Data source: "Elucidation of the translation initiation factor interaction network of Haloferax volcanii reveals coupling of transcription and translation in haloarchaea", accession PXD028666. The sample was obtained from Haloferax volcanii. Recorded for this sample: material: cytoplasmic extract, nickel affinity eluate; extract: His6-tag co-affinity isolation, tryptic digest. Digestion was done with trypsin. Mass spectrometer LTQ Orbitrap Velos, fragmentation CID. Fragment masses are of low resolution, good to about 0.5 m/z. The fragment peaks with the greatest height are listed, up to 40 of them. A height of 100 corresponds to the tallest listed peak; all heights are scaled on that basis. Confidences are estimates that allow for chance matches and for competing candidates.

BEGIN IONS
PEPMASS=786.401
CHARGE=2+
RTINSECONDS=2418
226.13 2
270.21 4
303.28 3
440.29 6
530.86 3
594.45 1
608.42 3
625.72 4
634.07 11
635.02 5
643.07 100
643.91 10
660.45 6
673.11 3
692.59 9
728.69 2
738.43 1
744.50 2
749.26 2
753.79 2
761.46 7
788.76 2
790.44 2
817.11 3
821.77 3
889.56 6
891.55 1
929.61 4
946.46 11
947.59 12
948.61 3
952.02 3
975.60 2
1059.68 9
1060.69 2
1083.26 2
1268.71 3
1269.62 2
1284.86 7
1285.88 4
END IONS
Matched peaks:
643.07	y11++
946.46	y8
634.07	y11-H2O++
1059.68	y9
692.59	y12++
761.46	y6
1284.86	y11
660.45	y5
440.29	y3
889.56	y7
1285.88	y11 iso1
270.21	b3-H2O
929.61	y8-NH3
303.28	y2
608.42	b6-H2O
1060.69	y9 iso1
Best candidate: STVPQLGQTGYHQR
Reliability: confident, 99%
Modifications: none; Molecular formula: C67H106N22O22; Calculated monoisotopic mass: 1570.7852 Da; Backbone bonds with an ion: 9 of 13; Neutral mass: 1570.787 Da